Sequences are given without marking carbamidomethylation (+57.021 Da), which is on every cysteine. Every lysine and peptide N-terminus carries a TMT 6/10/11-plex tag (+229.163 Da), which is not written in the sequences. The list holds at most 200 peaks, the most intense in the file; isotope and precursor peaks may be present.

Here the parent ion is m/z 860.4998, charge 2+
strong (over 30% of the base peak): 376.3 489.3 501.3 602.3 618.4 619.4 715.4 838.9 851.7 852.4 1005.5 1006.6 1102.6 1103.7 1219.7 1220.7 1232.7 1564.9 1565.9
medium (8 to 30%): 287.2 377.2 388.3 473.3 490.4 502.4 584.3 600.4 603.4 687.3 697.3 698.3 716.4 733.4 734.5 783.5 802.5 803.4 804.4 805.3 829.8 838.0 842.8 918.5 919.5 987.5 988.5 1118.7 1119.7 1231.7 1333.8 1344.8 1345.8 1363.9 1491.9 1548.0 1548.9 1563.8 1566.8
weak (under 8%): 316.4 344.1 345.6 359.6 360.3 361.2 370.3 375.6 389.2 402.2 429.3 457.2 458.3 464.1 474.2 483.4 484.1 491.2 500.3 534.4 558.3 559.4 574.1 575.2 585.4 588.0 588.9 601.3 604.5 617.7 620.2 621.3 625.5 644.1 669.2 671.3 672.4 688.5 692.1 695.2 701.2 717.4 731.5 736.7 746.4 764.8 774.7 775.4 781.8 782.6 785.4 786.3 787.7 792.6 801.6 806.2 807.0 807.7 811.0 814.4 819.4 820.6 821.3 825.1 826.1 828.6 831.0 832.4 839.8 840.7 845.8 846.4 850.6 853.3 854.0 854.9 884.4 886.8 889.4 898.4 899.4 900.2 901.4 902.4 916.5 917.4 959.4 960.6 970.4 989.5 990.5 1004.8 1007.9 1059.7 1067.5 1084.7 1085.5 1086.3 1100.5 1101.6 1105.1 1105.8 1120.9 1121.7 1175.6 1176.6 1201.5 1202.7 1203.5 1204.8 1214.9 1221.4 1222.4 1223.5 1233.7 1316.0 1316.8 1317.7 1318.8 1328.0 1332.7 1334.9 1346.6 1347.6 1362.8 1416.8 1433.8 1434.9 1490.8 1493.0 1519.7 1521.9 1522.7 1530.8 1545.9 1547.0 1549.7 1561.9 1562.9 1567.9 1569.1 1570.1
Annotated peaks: b1+ = 287.2; a2+ = 360.3; y1+ = 376.3; y1+ M+1 = 377.2; b2+ = 388.3; b2+ M+1 = 389.2; a3+ = 473.3; b3-H2O+ = 483.4; y2+ = 489.3; y2+ M+1 = 490.4; b3+ = 501.3; b3+ M+1 = 502.4; b4-H2O+ = 584.3; b4-H2O+ M+1 = 585.4; y3-H2O+ = 600.4; b4+ = 602.3; y3+ = 618.4; y3+ M+1 = 619.4; b5+ = 715.4; y4+ = 733.4; b6+ = 802.5; b6+ M+1 = 803.4; y5+ = 804.4; parent-H2O++ = 851.7; parent-NH3++ = 852.4; b7+ = 916.5; y6+ = 918.5; b8+ = 987.5; y7-NH3+ = 988.5; y7-NH3+ M+1 = 989.5; y7+ = 1005.5; b9-H2O+ = 1084.7; y8-NH3+ = 1101.6; b9+ = 1102.6; y8+ = 1118.7; y9-NH3+ = 1202.7; y9+ = 1219.7; b10+ = 1231.7; y10+ = 1332.7; b11+ = 1344.8; y11-NH3+ = 1416.8; y11+ = 1433.8
Top hit: GTITISNADELK (prob. 99%)
Mods: only the fixed ones
Chemical formula: C69[13C]8H132N16[15N]2O25
Monoisotopic mass: 1718.9820 Da
Precursor mass error: +1.8 ppm
Matched intensity: 47%
Protein's organism: Paratrimastix pyriformis
Observed mass: 1718.985 Da

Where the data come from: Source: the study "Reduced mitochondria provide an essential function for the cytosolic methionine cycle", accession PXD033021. The sample was taken from Paratrimastix pyriformis. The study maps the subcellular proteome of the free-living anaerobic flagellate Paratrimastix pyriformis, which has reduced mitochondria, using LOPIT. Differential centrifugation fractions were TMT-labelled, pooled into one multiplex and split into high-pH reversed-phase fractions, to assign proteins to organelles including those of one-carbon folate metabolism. Conditions of this sample: material: cells; tmt channels: differential centrifugation subcellular fractions (LOPIT). Protease used: trypsin. Run on Orbitrap Fusion, fragmented with CID. Fragment masses are of low resolution, good to about 0.5 m/z.